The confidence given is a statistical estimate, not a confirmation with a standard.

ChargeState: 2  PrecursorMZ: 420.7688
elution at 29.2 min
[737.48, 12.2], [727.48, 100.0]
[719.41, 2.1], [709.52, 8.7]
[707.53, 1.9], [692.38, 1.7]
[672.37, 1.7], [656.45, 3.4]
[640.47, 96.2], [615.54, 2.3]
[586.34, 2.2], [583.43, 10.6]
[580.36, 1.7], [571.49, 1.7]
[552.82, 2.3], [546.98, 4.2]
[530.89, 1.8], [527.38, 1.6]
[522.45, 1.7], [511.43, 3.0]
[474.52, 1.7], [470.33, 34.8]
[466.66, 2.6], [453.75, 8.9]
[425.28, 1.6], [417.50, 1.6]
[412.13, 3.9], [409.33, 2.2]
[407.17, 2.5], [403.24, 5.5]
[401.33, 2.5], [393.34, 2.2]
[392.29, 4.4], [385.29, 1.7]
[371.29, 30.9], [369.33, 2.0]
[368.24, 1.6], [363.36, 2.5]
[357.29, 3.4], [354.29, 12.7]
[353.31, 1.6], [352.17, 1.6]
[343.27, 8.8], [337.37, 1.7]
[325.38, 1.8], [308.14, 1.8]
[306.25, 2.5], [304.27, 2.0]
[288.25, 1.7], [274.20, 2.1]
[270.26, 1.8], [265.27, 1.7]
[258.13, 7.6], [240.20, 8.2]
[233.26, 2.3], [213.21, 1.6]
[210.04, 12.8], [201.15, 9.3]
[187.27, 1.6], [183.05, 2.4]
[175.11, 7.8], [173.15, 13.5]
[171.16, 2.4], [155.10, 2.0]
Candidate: LSGIVPVR
How sure: 0.99
Lower-ranked matches: nothing close
Elemental formula: C38H69N11O10
Calculated monoisotopic mass: 839.5229 Da
Mass error: +0.2 ppm
Explained intensity: 72%
Backbone bonds with an ion: 6 of 7
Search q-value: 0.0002
Order taken from the database: V5-P6
Ions assigned:
173.15	a2
175.11	y1
183.05	b2-H2O
201.15	b2
240.20	b3-H2O
258.13	b3
274.20	y2
343.27	a4
354.29	y3-NH3
371.29	y3 or b4
470.33	y4
583.43	y5
640.47	y6
709.52	y7-H2O
727.48	y7

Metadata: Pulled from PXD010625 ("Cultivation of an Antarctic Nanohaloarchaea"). The sample: run type: fraction series; organism: Candidatus Nanohaloarchaeum antarcticus with Halorubrum lacusprofundi (enrichment co-culture); material: cells (whole cell protein extract); extract: SDS-PAGE gel slice, in-gel trypsin digest; fraction: gel slice 95-175 kDa. Proteins were subjected to digestion with trypsin. Data were collected on Orbitrap Fusion Lumos. MS2 resolution: low (0.5 m/z tolerance).